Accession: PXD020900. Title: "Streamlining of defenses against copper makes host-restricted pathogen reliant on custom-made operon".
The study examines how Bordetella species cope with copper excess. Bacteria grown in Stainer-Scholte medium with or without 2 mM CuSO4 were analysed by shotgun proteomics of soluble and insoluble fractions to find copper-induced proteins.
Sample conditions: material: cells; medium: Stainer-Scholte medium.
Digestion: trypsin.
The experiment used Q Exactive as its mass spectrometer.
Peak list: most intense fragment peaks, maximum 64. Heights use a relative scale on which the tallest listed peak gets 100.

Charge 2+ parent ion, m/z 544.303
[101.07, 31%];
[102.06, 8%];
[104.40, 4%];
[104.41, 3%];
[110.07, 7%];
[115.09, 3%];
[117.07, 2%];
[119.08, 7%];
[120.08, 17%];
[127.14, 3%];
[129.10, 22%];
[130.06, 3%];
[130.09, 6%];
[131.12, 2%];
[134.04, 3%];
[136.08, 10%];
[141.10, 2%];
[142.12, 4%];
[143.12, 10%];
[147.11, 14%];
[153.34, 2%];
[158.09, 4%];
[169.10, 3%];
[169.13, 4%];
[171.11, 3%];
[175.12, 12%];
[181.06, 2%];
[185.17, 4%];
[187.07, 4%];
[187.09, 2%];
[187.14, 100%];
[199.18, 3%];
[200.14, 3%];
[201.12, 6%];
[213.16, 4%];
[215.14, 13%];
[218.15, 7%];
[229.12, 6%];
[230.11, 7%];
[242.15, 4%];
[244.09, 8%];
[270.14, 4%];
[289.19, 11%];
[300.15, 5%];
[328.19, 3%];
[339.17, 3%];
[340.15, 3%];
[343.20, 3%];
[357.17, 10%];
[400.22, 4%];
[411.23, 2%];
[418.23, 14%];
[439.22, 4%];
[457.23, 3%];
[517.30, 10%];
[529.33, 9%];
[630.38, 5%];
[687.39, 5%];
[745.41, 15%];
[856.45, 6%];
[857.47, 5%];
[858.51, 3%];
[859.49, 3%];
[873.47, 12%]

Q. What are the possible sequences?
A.
#1 TLQDLVEAAK: secure

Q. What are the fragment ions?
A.
101.07 immonium Q
102.06 immonium E
129.10 y1-H2O
130.09 y1-NH3
147.11 y1
185.17 internal LV-CO
187.14 a2
200.14 y2-H2O
201.12 y2-NH3
213.16 internal LV
215.14 b2
218.15 y2
229.12 internal DL
242.15 internal LQ
244.09 internal QD
289.19 y3
300.15 internal VEA
328.19 internal DLV
343.20 b3
357.17 internal LQD
400.22 y4-H2O
418.23 y4
457.23 internal DLVE
517.30 y5
630.38 y6
745.41 y7
856.45 y8-NH3
873.47 y8

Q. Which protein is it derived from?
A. Tripartite tricarboxylate transporter family receptor (L490_0080, A0ABR4RK37), residues 136 to 145.

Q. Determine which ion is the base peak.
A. It is a2 at m/z 187.14: the first 2 residues (TL), charge 1+, minus CO.

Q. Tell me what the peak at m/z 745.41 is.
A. Assignment for m/z 745.41: y7, i.e. the last 7 residues (DLVEAAK), charge 1+.